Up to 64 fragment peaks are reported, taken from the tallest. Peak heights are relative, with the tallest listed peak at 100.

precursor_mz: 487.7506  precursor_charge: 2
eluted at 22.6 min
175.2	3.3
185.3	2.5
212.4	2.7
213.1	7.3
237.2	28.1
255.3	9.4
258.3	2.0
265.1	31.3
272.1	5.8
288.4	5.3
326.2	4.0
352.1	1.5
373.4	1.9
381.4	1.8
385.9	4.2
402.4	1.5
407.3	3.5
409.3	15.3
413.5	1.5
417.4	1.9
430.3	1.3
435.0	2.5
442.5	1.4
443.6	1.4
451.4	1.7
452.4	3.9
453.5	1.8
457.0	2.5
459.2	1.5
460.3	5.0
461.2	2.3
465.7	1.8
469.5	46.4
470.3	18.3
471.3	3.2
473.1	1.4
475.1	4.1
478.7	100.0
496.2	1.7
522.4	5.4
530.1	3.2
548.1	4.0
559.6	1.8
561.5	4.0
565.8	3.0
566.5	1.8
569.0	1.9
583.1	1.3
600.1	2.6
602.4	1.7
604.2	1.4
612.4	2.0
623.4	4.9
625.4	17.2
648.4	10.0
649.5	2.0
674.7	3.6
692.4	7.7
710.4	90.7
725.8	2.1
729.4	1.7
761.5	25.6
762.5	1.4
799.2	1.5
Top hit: TYSTLYAR
Conf.: confident
Could also be: nothing close
Chemical formula: C44H67N11O14
Theoretical neutral mass: 973.4869 Da
Cleavages seen: 5 of 7
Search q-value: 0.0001
Measured neutral mass: 973.487 Da
Residues whose order the peaks leave open: T1-Y2, Y6-A7
Fragment ions:
- y1+, 175.2
- y3+, 409.3
- y4+, 522.4
- y5+, 623.4
- y6+, 710.4
- b2+, 265.1
- y6-H2O+, 692.4
- a2+, 237.2
- precursor-H2O++, 478.7

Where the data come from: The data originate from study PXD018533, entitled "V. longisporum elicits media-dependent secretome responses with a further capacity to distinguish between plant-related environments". The origin of the sample is Verticillium longisporum. The sample: strain: Vl43; material: culture supernatant (exoproteome); medium: simulated xylem medium; time: 4 days in test medium after 4 days pre-culture. Digestion was done with trypsin. MS2 spectra: CID, acquired on LTQ Orbitrap Velos. The fragment scans are low resolution (about ±0.5 m/z).